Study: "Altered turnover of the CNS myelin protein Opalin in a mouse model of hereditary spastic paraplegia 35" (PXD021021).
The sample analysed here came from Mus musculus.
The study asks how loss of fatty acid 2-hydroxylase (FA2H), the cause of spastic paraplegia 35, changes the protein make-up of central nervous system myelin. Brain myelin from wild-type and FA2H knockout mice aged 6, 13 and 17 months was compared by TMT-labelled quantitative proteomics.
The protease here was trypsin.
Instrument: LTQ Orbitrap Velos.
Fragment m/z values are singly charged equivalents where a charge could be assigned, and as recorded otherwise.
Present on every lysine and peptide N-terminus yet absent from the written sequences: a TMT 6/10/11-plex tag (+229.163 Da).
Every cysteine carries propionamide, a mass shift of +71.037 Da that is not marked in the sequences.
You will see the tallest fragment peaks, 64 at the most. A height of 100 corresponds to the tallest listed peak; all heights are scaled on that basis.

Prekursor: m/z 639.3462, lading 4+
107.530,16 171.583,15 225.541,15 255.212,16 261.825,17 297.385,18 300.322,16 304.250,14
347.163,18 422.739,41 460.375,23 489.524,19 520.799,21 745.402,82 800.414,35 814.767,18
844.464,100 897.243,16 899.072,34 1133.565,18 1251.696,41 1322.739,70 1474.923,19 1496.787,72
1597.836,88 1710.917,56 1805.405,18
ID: EGDTLVLTCAVTGNPRPNQIR, highly likely
Molecular formula: C105[13C]4H185N32[15N]O35S; Monoisotopic mass: 2553.3536 Da; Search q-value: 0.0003; Species: Mus musculus; Order taken from the database: E1-L5, V11-P15, R16-R21
Peak labels: 261.825 (y6^3+) | 745.402 (b5) | 844.464 (b6) | 1251.696 (y11) | 1322.739 (y12) | 1496.787 (y13) | 1597.836 (y14) | 1710.917 (y15)